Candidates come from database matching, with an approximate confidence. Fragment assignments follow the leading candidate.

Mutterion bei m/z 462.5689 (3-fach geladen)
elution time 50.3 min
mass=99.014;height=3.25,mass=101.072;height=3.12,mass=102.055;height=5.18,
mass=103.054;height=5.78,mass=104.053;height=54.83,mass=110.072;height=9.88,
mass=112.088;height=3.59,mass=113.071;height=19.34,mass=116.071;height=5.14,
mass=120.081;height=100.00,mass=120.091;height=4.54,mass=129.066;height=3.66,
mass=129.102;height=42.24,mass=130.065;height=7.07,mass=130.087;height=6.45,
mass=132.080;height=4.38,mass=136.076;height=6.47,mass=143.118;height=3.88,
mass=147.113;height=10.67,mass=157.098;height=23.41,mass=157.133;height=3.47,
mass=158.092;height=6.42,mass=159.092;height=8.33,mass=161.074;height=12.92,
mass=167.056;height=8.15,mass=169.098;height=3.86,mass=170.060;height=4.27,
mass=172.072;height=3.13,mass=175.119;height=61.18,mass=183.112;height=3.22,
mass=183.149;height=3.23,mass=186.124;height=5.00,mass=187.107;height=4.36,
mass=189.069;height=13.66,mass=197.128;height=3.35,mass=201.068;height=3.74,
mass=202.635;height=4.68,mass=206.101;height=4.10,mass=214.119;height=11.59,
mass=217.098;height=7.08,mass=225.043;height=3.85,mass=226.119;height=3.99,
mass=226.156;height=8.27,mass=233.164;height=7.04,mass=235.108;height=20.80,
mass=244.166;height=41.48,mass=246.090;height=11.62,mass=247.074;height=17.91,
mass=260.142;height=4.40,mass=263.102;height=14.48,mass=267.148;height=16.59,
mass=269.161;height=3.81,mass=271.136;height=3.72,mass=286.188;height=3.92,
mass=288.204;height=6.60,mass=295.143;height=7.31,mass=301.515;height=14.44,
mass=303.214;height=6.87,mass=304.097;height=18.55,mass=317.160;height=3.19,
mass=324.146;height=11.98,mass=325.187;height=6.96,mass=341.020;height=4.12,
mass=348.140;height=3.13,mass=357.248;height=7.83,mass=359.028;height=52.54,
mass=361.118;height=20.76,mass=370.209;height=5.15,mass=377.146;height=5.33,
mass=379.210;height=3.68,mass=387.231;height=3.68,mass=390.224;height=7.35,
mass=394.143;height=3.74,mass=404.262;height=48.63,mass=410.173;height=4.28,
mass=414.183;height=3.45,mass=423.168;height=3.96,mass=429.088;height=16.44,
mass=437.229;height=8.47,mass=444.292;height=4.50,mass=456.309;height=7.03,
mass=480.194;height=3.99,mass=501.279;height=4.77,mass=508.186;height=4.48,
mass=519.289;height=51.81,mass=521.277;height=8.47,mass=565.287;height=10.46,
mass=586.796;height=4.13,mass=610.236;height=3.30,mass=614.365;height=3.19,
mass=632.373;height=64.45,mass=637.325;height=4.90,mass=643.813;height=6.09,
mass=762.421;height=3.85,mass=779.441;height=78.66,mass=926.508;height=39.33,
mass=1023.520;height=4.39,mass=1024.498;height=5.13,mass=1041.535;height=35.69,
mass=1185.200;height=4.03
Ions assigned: 175.119 -> y1 +R; 303.214 -> y2 +K; 404.262 -> y3 +T; 202.635 -> y3^2+; 519.289 -> y4 +D; 632.373 -> y5 +L; 779.441 -> y6 +F; 390.224 -> y6^2+; 926.508 -> y7 +F; 1041.535 -> y8 +D; 521.277 -> y8^2+; 586.796 -> y9^2+ +M; 643.813 -> y11^2+ +GG; 157.098 -> b2 +VG; 214.119 -> b3 +G; 158.092 -> y1-17; 286.188 -> y2-17; 387.231 -> y3-17; 501.279 -> y4-18; 614.365 -> y5-18; 762.421 -> y6-17; 1023.520 -> y8-18; 129.102 -> a2; 186.124 -> a3; 161.074 -> internal GM-28; 189.069 -> internal GM; 235.108 -> internal DF-28; 246.090 -> internal GGM; 247.074 -> internal MD; 263.102 -> internal DF; 267.148 -> internal FF-28; 295.143 -> internal FF; 304.097 -> internal GMD; 361.118 -> internal GGMD; 394.143 -> internal MDF; 410.173 -> internal DFF; 104.053 -> Imm-M; 112.088 -> Imm-R-17; 120.081 -> Imm-F
Top hit: VGGMDFFLDTKR
How sure: secure, 99%
Runners-up: n/a
Elemental formula: C62H96N16O18S | Calculated monoisotopic mass: 1384.6809 Da | Precursor error: +2.8 ppm | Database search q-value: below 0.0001 | Protein's organism: Streptomyces peucetius | Measured neutral mass: 1384.685 Da | Order not shown by the fragments: none

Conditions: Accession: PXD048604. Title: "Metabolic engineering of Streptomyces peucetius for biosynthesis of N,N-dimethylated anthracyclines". The sample was prepared from Streptomyces peucetius subsp. caesius. The protease used was trypsin. For these measurements the instrument was Q Exactive HF and fragmentation was done by HCD.